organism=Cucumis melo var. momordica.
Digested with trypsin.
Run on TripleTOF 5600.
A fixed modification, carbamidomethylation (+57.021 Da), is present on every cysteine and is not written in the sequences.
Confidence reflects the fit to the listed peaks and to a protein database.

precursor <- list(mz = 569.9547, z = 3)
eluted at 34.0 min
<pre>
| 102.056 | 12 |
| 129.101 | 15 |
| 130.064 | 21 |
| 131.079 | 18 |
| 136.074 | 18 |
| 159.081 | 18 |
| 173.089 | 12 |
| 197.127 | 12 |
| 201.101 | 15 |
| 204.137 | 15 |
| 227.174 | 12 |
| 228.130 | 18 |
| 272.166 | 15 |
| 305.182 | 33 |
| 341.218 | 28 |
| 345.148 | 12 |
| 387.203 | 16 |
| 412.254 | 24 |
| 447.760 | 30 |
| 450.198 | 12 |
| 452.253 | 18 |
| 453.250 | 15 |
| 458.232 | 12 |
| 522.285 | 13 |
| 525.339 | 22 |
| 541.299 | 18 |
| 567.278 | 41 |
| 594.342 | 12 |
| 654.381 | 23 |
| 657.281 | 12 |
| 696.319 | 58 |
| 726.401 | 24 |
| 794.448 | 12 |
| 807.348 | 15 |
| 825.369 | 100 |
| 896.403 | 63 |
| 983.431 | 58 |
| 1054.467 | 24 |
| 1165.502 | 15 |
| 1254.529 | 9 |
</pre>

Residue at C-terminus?
That is lysine (K).

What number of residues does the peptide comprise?
Length: 17 residues.

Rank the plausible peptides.
LGGLLAEASAEEDFTGK
Confidence in the match: firm, 99%

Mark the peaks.
- 825.369: y(7)
- 896.403: y(8)
- 983.431: y(9)
- 696.319: y(6)
- 567.278: y(5)
- 305.182: y(3)
- 341.218: b(4)
- 1054.467: y(10)
- 654.381: b(7)
- 525.339: b(6)
- 228.130: b(3)
- 452.253: y(4)
- 807.348: y(7)-H2O
- 129.101: y(1)-H2O
- 204.137: y(2)
- 1165.502: y(11)-H2O
- 102.056: Imm-E
- 227.174: LL internal
- 794.448: b(9)-H2O

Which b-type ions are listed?
b3, b4, b6 and b7.

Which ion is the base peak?
m/z 825.369 is identified as y(7), representing the last 7 residues (EEDFTGK), charge 1+.

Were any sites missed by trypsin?
No missed sites.

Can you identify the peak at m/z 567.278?
That's y(5) at m/z 567.278, in other words the last 5 residues (DFTGK), charge 1+.